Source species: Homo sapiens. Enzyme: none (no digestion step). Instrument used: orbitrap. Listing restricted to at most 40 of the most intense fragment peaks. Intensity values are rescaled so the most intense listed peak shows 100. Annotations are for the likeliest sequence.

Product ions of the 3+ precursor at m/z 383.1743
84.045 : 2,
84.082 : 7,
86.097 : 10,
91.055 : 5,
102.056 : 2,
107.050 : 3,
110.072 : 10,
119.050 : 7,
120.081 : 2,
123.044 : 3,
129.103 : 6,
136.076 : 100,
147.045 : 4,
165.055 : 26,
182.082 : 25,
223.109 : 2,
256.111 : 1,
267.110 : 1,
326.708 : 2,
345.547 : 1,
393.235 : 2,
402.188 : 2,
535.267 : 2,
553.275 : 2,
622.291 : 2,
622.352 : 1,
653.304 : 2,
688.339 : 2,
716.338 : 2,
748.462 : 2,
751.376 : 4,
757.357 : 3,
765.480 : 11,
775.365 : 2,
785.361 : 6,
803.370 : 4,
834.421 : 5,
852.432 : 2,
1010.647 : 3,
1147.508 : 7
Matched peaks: y1 +Y (182.082) | b5 (553.275) | b6 +Y (716.338) | b7 +S (803.370) | b7 2+ (402.188) | b5-H2O (535.267) | b7-H2O (785.361) | a6 (688.339) | parent (1147.508) | HE internal (267.110) | imm(E-H2O) (84.045) | imm(K-NH3) (84.082) | imm(E) (102.056) | imm(H) (110.072) | imm(Y) (136.076)
Call: KGHETYSYY [very high]
Monoisotopic mass: 1146.4982 Da; Matched intensity: 61%; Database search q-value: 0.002; Order not fixed by the main ion series: K1-T5